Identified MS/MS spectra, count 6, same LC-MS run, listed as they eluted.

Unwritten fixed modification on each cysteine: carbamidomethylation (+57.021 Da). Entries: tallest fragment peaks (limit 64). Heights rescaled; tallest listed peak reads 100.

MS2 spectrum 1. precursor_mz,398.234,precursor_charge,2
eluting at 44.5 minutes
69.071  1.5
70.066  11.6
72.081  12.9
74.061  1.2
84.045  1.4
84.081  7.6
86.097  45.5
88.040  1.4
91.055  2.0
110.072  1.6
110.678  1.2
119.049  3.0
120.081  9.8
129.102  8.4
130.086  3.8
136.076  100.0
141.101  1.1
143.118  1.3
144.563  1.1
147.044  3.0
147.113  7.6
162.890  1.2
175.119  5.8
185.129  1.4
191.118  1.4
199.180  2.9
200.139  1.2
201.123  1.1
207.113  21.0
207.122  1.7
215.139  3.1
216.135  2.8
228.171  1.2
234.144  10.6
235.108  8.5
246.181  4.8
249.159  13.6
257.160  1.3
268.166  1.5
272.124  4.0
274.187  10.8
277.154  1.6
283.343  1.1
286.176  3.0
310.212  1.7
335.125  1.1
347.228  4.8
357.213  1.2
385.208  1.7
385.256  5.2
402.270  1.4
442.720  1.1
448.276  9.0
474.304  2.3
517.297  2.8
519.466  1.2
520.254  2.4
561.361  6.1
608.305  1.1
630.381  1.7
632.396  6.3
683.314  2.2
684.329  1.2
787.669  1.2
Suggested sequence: YAITLSK
Conf.: 98%
Labelled peaks: 147.113 is y1, 234.144 is y2, 347.228 is y3, 448.276 is y4, 561.361 is y5, 632.396 is y6, 235.108 is b2, 129.102 is y1-H2O, 130.086 is y1-NH3, 216.135 is y2-H2O, 207.113 is a2, 185.129 is internal AI, 201.123 is internal LS, 215.139 is internal IT, 268.166 is internal AIT-H2O, 286.176 is internal AIT, 74.061 is immonium T, 84.081 is immonium K-NH3, 86.097 is immonium L/I, 136.076 is immonium Y

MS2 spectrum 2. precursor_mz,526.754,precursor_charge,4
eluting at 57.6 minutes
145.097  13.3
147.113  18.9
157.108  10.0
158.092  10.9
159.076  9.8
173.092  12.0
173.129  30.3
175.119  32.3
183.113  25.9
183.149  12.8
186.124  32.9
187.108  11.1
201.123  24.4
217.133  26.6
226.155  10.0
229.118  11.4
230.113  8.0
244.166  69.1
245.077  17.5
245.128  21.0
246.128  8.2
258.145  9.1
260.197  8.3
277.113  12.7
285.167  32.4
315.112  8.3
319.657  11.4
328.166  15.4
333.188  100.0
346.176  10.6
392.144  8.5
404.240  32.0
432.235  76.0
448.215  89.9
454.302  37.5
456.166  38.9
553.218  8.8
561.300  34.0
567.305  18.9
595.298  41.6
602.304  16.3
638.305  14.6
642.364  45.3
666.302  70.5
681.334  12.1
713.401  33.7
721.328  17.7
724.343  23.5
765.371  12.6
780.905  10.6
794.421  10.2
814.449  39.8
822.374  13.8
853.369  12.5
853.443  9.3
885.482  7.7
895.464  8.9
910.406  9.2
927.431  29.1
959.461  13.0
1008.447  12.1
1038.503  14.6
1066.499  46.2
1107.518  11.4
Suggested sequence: RQFYEEGKPFTCLDGTR
Conf.: 99%
Labelled peaks: 175.119 is y1, 333.188 is y3, 448.215 is y4, 561.300 is y5, 721.328 is y6, 822.374 is y7, 1066.499 is y9, 285.167 is b2, 432.235 is b3, 595.298 is b4, 724.343 is b5, 910.406 is b7, 1038.503 is b8, 157.108 is y1-H2O, 158.092 is y1-NH3, 404.240 is a3, 567.305 is a4, 328.166 is internal PFT-H2O, 346.176 is internal PFT

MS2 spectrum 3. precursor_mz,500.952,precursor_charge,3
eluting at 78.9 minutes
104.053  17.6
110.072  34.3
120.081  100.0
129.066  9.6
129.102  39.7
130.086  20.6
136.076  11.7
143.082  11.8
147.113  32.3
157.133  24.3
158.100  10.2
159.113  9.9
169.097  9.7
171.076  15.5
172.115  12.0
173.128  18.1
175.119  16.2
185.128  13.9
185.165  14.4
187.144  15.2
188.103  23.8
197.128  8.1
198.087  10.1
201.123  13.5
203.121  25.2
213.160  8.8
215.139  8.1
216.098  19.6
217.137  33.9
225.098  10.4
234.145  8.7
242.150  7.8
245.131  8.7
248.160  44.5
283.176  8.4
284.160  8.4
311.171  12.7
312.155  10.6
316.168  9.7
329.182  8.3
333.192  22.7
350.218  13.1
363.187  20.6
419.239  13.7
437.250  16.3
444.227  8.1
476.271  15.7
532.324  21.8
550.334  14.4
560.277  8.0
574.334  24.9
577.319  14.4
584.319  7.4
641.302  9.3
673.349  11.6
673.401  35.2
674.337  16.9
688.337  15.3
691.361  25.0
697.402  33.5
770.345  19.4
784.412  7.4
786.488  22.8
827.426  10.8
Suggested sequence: IVHSLFLNTLDTK
Conf.: 99%
Labelled peaks: 147.113 is y1, 248.160 is y2, 363.187 is y3, 476.271 is y4, 577.319 is y5, 691.361 is y6, 213.160 is b2, 350.218 is b3, 437.250 is b4, 550.334 is b5, 697.402 is b6, 129.102 is y1-H2O, 130.086 is y1-NH3, 673.349 is y6-H2O, 674.337 is y6-NH3, 419.239 is b4-H2O, 532.324 is b5-H2O, 185.165 is a2, 173.128 is internal SL-CO, 187.144 is internal TL-CO, 188.103 is internal NT-CO, 197.128 is internal TL-H2O, 198.087 is internal NT-H2O, 201.123 is internal SL, 215.139 is internal TL, 216.098 is internal NT, 225.098 is internal HS, 311.171 is internal LNT-H2O, 329.182 is internal LNT, 110.072 is immonium H, 120.081 is immonium F

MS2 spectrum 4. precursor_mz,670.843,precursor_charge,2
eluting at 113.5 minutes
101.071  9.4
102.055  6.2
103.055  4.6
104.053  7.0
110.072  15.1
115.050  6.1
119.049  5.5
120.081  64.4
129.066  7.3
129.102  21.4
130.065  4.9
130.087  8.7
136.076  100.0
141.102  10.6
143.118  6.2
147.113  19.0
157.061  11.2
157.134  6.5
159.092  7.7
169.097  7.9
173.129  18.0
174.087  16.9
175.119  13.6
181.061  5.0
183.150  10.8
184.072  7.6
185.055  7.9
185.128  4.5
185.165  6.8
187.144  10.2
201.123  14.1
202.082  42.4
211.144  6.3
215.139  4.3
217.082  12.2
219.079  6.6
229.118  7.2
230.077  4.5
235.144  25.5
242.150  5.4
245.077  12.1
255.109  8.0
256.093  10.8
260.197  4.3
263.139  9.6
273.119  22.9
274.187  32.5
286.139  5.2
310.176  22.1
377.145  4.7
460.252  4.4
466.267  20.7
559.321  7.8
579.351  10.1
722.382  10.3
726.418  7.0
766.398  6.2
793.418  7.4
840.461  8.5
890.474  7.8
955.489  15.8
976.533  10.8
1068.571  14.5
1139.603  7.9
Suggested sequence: NSALDNFLGVYK
Conf.: 99%
Labelled peaks: 147.113 is y1, 310.176 is y2, 466.267 is y4, 579.351 is y5, 726.418 is y6, 840.461 is y7, 955.489 is y8, 1068.571 is y9, 1139.603 is y10, 202.082 is b2, 273.119 is b3, 129.102 is y1-H2O, 130.087 is y1-NH3, 184.072 is b2-H2O, 185.055 is b2-NH3, 255.109 is b3-H2O, 256.093 is b3-NH3, 174.087 is a2, 157.134 is internal AL-CO, 185.128 is internal AL, 201.123 is internal LD-CO, 229.118 is internal LD, 230.077 is internal DN, 235.144 is internal VY-CO, 263.139 is internal VY, 377.145 is internal DNF, 120.081 is immonium F, 136.076 is immonium Y

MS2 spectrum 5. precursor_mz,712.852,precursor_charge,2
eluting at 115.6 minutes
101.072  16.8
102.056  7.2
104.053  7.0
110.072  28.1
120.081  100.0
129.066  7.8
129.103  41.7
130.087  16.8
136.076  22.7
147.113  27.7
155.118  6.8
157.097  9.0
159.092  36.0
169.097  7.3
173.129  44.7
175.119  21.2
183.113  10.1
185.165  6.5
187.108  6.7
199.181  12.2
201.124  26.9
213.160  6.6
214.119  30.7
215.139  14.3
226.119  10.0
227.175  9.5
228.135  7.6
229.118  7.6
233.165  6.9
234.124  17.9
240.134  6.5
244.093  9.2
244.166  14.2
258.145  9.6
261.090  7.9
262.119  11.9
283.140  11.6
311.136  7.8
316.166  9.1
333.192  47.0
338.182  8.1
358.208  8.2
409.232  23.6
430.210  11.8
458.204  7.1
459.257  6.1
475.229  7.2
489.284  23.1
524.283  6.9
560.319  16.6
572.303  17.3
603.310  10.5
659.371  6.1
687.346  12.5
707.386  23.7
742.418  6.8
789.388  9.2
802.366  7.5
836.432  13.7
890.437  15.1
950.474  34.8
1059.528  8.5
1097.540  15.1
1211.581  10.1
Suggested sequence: GGVNFNEFAGVWK
Conf.: 99%
Labelled peaks: 147.113 is y1, 333.192 is y2, 489.284 is y4, 560.319 is y5, 707.386 is y6, 836.432 is y7, 950.474 is y8, 1097.540 is y9, 1211.581 is y10, 214.119 is b3, 475.229 is b5, 129.103 is y1-H2O, 130.087 is y1-NH3, 316.166 is y2-NH3, 311.136 is b4-NH3, 458.204 is b5-NH3, 101.072 is internal AG-CO, 129.066 is internal AG, 157.097 is internal GV, 228.135 is internal AGV, 234.124 is internal NF-CO, 244.093 is internal NE, 262.119 is internal NF, 102.056 is immonium E, 120.081 is immonium F, 159.092 is immonium W

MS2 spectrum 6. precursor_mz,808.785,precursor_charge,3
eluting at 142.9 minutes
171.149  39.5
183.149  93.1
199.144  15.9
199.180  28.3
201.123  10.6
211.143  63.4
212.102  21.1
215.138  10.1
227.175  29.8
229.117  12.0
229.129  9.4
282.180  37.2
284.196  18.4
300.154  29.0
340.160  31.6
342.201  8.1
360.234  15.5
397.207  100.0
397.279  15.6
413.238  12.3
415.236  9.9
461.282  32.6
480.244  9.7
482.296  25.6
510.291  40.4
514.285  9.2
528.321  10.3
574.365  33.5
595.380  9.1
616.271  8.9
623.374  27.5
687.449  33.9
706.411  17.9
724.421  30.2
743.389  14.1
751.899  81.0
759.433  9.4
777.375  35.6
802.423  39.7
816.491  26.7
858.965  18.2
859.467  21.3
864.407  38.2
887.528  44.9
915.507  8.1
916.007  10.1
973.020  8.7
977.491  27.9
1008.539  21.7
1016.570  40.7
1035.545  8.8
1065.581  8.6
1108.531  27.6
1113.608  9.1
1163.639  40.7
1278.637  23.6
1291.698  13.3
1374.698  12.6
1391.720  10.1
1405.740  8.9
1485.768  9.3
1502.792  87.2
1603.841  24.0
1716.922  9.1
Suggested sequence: VVPLADILTPNQFEAELLTGRK
Conf.: 99%
Labelled peaks: 360.234 is y3, 461.282 is y4, 574.365 is y5, 687.449 is y6, 816.491 is y7, 887.528 is y8, 1016.570 is y9, 1163.639 is y10, 1291.698 is y11, 1405.740 is y12, 1502.792 is y13, 751.899 is y13(2+), 1603.841 is y14, 802.423 is y14(2+), 1716.922 is y15, 858.965 is y15(2+), 915.507 is y16(2+), 973.020 is y17(2+), 1008.539 is y18(2+), 1113.608 is y20(2+), 199.144 is b2, 1485.768 is y13-NH3, 743.389 is y13-NH3(2+), 171.149 is a2, 183.149 is internal PL-CO, 199.180 is internal IL-CO, 201.123 is internal DI-CO, 211.143 is internal PL, 212.102 is internal PN, 215.138 is internal LT, 227.175 is internal IL, 229.117 is internal DI, 282.180 is internal PLA, 300.154 is internal LAD, 340.160 is internal PNQ, 342.201 is internal DIL, 397.207 is internal PLAD, 413.238 is internal LADI, 510.291 is internal PLADI, 616.271 is internal PNQFE, 623.374 is internal PLADIL, 859.467 is y15(2+) iso1, 916.007 is y16(2+) iso1

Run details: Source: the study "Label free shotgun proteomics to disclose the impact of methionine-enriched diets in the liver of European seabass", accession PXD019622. Species: Dicentrarchus labrax. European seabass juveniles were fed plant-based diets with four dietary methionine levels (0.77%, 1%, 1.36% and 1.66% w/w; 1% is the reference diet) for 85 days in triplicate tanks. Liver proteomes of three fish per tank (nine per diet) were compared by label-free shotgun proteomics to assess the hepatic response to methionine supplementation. Proteins were subjected to digestion with trypsin. Mass spectrometer used: Q Exactive.